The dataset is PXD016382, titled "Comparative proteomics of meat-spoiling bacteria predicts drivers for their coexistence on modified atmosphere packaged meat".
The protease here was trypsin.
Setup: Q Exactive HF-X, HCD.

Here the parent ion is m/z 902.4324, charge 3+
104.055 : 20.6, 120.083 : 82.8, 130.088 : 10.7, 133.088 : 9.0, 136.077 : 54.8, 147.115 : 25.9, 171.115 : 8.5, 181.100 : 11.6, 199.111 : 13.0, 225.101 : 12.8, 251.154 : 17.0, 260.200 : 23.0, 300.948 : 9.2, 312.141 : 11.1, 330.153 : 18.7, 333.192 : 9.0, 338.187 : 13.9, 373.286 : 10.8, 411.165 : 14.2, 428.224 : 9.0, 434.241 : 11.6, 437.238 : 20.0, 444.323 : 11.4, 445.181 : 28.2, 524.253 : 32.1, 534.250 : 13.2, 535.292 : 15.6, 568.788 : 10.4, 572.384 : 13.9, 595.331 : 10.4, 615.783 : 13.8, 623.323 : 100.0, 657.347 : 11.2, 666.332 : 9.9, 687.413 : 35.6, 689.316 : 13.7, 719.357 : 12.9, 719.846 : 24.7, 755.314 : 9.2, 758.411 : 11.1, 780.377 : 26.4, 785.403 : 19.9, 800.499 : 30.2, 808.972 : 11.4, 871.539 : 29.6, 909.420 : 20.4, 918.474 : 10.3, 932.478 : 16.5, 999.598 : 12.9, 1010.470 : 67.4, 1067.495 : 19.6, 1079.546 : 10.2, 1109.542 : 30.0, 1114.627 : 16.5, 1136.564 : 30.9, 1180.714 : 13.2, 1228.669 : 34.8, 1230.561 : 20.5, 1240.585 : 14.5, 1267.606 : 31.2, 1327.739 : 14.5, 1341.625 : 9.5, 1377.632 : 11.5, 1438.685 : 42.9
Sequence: SHIVGYQFFGMPTMVTENMTTGTR
Probability: 99%
Not ruled out: none in contention
Precursor error: +11.3 ppm
Share of listed intensity explained: 51%
Backbone bonds with an ion: 18 of 23
Precursor neutral mass: 2704.275 Da
Fragment ions:
| m/z | ion |
|---|---|
| 333.192 | y3 +GTR |
| 434.241 | y4 +T |
| 535.292 | y5 +T |
| 666.332 | y6 +M |
| 780.377 | y7 +N |
| 909.420 | y8 +E |
| 1010.470 | y9 +T |
| 1109.542 | y10 +V |
| 1240.585 | y11 +M |
| 1341.625 | y12 +T |
| 1438.685 | y13 +P |
| 719.846 | y13²⁺ |
| 225.101 | b2 +SH |
| 338.187 | b3 +I |
| 657.347 | b6 +VGY |
| 785.403 | b7 +Q |
| 932.478 | b8 +F |
| 1079.546 | b9 +F |
| 1136.564 | b10 +G |
| 568.788 | b10²⁺ |
| 1267.606 | b11 +M |
| 171.115 | PT-CO internal |
| 181.100 | PT-H2O internal |
| 199.111 | PT internal |
| 251.154 | HI internal |
| 312.141 | MPT-H2O internal |
| 330.153 | MPT internal |
| 104.055 | immonium M |
| 120.083 | immonium F |
| 136.077 | immonium Y |